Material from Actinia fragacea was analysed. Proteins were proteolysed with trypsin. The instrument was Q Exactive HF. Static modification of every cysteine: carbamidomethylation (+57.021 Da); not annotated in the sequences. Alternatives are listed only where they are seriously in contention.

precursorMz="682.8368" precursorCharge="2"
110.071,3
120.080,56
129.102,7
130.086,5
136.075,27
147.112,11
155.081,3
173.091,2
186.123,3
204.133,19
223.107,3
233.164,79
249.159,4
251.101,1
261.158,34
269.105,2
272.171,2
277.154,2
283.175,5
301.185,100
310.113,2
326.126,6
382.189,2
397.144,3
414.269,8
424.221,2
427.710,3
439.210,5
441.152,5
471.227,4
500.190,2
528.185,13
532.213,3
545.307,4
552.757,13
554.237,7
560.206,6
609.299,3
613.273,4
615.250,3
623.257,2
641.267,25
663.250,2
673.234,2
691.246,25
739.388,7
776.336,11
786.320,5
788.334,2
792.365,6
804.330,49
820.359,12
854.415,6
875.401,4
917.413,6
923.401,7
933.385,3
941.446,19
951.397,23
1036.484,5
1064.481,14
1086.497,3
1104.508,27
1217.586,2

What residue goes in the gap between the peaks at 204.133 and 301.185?
The match is proline (P): gap 97.052, residue mass 97.053.

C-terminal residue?
The residue is lysine (K).

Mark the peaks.
imm. H = 110.07; imm. F = 120.08; y1-H2O = 129.10; y1-NH3 = 130.09; imm. Y = 136.08; y1 = 147.11; internal-PG = 155.08; y2-H2O = 186.12; y2 = 204.13; internal-YS-CO = 223.11; a2 = 233.16; internal-LY-CO = 249.16; internal-YS = 251.10; b2 = 261.16; internal-HM = 269.11; internal-LY = 277.15; y3-H2O = 283.18; y3 = 301.19; internal-DGH = 310.11; internal-GHM = 326.13; internal-HMI = 382.19; internal-SDGH = 397.14; y4 = 414.27; b3 = 424.22; y8++ = 427.71; internal-GHMI = 439.21; internal-DGHM = 441.15; y9++ = 471.23; y5 = 545.31; y10++ = 552.76; y11++ = 609.30; y7 = 739.39; a7 = 792.37; b7 = 820.36; y8 = 854.42; a8 = 923.40; b8-H2O = 933.39; y9 = 941.45; b8 = 951.40; a9 = 1036.48; b9 = 1064.48; y10-H2O = 1086.50; y10 = 1104.51; y11 = 1217.59

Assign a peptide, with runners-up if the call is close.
{"FLYSDGHMIPGK": 0.99}

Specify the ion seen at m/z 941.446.
Identity of m/z 941.446: y9 - the last 9 residues (SDGHMIPGK), charge 1+.

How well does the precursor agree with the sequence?
Calc. m/z 682.8370, error -0.3 ppm.